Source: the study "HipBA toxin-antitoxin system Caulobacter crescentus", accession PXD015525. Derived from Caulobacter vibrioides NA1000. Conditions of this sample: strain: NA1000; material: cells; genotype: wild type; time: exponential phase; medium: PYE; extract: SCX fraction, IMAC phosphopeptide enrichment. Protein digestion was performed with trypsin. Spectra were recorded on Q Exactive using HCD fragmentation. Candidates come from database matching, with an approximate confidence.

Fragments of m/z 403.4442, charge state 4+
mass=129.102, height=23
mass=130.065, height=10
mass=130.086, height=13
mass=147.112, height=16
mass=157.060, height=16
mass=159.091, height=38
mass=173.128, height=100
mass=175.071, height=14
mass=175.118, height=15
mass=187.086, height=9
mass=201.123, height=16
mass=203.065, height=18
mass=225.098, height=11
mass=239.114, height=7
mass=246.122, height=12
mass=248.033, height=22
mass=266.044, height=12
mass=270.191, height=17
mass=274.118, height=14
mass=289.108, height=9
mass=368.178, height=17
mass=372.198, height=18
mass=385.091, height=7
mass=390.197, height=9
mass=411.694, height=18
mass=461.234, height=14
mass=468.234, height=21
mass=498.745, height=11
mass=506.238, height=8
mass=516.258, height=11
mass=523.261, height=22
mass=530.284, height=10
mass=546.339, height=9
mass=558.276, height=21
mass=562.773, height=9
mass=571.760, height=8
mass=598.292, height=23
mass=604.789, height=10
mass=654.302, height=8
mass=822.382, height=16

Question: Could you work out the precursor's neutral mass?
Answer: The expression (m/z − 1.00728) × 4 evaluates to 1609.748 Da.

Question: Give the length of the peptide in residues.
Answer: A total of 15 residues.

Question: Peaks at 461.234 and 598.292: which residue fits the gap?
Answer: For a gap of 137.058, the match is histidine (H), with residue mass 137.059.

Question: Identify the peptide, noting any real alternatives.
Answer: SISDSWLSHHAGGEK (prob. 99%)

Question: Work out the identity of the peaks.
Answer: 129.102 [y1-H2O], 130.086 [y1-NH3], 147.112 [y1], 159.091 [immonium W], 173.128 [a2], 175.071 [SD-CO internal], 187.086 [y4-NH3++], 201.123 [b2], 203.065 [SD internal], 225.098 [SH internal], 246.122 [SW-CO internal], 274.118 [SW internal], 368.178 [y7++], 390.197 [y4], 411.694 [y8++], 461.234 [y5], 468.234 [y9++], 598.292 [y6], 604.789 [y11++], 822.382 [y8]

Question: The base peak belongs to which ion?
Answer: Assignment for m/z 173.128: a2, i.e. the first 2 residues (SI), charge 1+, minus CO.

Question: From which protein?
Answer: Oxacillin resistance-associated protein fmtC (CCNA_02127, A0A0H3C9V2), residues 369 to 383.

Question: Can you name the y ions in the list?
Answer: y1, y4, y5, y6, y7, y8, y9 and y11.

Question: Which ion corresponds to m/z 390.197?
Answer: The signal at m/z 390.197 corresponds to y4, namely the last 4 residues (GGEK), charge 1+.